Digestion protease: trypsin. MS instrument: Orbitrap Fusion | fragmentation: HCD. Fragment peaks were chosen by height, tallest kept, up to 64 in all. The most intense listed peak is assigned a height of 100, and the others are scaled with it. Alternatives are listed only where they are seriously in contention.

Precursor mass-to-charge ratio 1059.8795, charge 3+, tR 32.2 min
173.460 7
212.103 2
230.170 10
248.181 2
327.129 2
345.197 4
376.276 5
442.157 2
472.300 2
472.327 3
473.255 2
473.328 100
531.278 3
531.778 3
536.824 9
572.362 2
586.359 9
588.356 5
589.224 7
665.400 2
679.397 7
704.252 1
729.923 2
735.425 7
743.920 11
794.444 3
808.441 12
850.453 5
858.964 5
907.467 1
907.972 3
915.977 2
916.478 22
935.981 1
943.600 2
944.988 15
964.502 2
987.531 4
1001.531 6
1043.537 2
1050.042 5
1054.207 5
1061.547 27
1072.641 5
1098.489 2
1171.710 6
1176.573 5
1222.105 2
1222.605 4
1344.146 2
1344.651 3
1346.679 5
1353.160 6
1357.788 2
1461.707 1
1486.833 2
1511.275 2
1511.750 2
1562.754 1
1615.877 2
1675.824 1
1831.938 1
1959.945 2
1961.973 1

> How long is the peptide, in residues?
Length: 21 residues.

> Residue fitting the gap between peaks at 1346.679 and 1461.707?
The residue matching the gap of 115.028 is aspartate (D), residue mass 115.027.

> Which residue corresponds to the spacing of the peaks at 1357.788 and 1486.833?
Gap: 129.045 | Match: glutamate (E) | Residue mass: 129.043

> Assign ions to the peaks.
| m/z | ion |
|---|---|
| 376.276 | y1 +K(tmt) |
| 473.328 | y2 +P |
| 588.356 | y3 +D |
| 735.425 | y4 +F |
| 850.453 | y5 +D |
| 964.502 | y6 +N |
| 1061.547 | y7 +P |
| 531.278 | y7^2 |
| 1176.573 | y8 +D |
| 1346.679 | y10 +GL |
| 1461.707 | y11 +D |
| 1562.754 | y12 +T |
| 345.197 | b1 +(tmt)-D |
| 473.255 | b2 +Q |
| 943.600 | b4 +LK(tmt) |
| 472.300 | b4^2 |
| 1072.641 | b5 +E |
| 536.824 | b5^2 |
| 1171.710 | b6 +V |
| 586.359 | b6^2 |
| 1357.788 | b7 +W |
| 679.397 | b7^2 |
| 1486.833 | b8 +E |
| 743.920 | b8^2 |
| 1615.877 | b9 +E |
| 808.441 | b9^2 |
| 858.964 | b10^2 +T |
| 1831.938 | b11 +D |
| 916.478 | b11^2 |
| 944.988 | b12^2 +G |
| 1001.531 | b13^2 +L |
| 1222.105 | b17^2 |
| 1353.160 | b19^2 +FD |
| 1043.537 | y7-H2O |
| 907.467 | b11-H2O^2 |
| 907.972 | b11-NH3^2 |
| 935.981 | b12-H2O^2 |
| 1050.042 | b14-H2O^2 |
| 1344.146 | b19-H2O^2 |
| 1344.651 | b19-NH3^2 |
| 1054.207 | precursor-NH3^3 |
| 212.103 | int(PN) |
| 327.129 | int(DPN) |
| 442.157 | int(DPND) |
| 589.224 | int(PNDFD) |
| 230.170 | cleaved tag |
| 531.778 | y7^2+i |
| 1222.605 | b17^2+i |

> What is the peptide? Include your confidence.
(tmt)-DQLK(tmt)EVWEETDGLDPNDFDPK(tmt), secure

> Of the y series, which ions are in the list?
y1, y2, y3, y4, y5, y6, y7, y8, y10, y11 and y12.

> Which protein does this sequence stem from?
Nucleobindin-2 (NUCB2, P80303), residues 227 to 247.

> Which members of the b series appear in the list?
b1, b2, b4, b5, b6, b7, b8, b9, b10, b11, b12, b13, b17 and b19.